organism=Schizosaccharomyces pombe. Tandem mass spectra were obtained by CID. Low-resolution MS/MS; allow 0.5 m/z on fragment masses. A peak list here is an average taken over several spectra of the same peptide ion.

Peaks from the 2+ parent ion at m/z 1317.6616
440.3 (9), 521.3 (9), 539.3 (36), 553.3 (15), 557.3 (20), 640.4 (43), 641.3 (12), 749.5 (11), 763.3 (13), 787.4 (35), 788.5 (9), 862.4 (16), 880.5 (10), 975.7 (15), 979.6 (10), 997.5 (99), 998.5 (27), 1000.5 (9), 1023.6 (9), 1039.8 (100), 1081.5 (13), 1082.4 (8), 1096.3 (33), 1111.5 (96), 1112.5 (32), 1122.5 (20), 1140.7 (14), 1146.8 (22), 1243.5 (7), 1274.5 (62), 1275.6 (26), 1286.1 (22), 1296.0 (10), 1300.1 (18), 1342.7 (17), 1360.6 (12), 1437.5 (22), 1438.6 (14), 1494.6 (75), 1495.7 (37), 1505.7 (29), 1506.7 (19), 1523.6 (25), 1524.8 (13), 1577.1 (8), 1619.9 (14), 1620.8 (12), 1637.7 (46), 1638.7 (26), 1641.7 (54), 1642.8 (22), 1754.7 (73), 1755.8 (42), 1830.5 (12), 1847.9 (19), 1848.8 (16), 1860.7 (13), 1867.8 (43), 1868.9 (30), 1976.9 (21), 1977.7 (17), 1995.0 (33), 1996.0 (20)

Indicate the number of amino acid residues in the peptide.
It has 24 residues.

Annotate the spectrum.
553.3 -> y5, 640.4 -> y6, 787.4 -> y7, 997.5 -> y9, 1111.5 -> y10, 1274.5 -> y11, 1437.5 -> y12, 1494.6 -> y13, 1641.7 -> y14, 1754.7 -> y15, 1867.8 -> y16, 1039.8 -> y18++, 1096.3 -> y19++, 1146.8 -> y20++, 557.3 -> b6, 880.5 -> b9, 1140.7 -> b11, 1360.6 -> b13, 1523.6 -> b14, 1637.7 -> b15, 1847.9 -> b17, 1995.0 -> b18, 539.3 -> b6-H2O, 749.5 -> b8-H2O, 862.4 -> b9-H2O, 1122.5 -> b11-H2O, 1342.7 -> b13-H2O, 1505.7 -> b14-H2O, 1976.9 -> b18-H2O, 641.3 -> y6 iso1, 788.5 -> y7 iso1, 998.5 -> y9 iso1, 1112.5 -> y10 iso1, 1275.6 -> y11 iso1, 1438.6 -> y12 iso1, 1495.7 -> y13 iso1, 1506.7 -> b14-H2O iso1, 1638.7 -> b15 iso1, 1642.8 -> y14 iso1, 1755.8 -> y15 iso1, 1848.8 -> b17 iso1, 1868.9 -> y16 iso1, 1996.0 -> b18 iso1

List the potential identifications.
1) DAGVTIPIILM[Oxidation]GYYNPIFSYGDAK - near certain